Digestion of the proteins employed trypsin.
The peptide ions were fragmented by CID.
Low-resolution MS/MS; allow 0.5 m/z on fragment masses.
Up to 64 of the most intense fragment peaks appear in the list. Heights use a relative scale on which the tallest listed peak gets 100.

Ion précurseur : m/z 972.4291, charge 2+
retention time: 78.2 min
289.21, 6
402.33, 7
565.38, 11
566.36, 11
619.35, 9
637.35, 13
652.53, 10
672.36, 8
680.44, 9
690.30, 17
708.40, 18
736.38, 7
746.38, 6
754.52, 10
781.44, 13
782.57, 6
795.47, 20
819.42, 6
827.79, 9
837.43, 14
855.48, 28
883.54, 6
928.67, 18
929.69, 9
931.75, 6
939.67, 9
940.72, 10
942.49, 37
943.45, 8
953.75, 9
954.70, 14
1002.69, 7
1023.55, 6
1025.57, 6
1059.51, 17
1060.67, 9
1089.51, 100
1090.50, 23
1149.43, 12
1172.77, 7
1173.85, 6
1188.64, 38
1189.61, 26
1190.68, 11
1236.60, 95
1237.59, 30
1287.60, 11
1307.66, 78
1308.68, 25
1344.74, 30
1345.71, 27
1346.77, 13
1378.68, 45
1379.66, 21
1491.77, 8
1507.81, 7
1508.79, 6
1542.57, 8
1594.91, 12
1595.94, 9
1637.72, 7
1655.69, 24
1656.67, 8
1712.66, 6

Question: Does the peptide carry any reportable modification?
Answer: Yes, report oxidation on M10.

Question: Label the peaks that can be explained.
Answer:
| m/z | ion |
|---|---|
| 289.21 | y3 +GGR |
| 402.33 | y4 +I |
| 565.38 | y5 +Y |
| 680.44 | y6 +D |
| 795.47 | y7 +D |
| 942.49 | y8 +M(ox) |
| 1089.51 | y9 +F |
| 1236.60 | y10 +F |
| 1307.66 | y11 +A |
| 1378.68 | y12 +A |
| 1491.77 | y13 +L |
| 746.38 | y13++ |
| 566.36 | b5 |
| 637.35 | b6 +A |
| 708.40 | b7 +A |
| 855.48 | b8 +F |
| 1002.69 | b9 +F |
| 1149.43 | b10 +M(ox) |
| 1379.66 | b12 +DD |
| 1542.57 | b13 +Y |
| 1655.69 | b14 +I |
| 1712.66 | b15 +G |
| 619.35 | b6-H2O |
| 690.30 | b7-H2O |
| 837.43 | b8-H2O |
| 943.45 | y8 M+1 |
| 1090.50 | y9 M+1 |
| 1237.59 | y10 M+1 |
| 1308.68 | y11 M+1 |
| 1656.67 | b14 M+1 |

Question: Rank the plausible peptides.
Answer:
1) SSDYLAAFFM(ox)DDYIGGR: 99%

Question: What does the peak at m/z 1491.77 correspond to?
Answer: Peak m/z 1491.77 -> y13: the last 13 residues (LAAFFMDDYIGGR), charge 1+.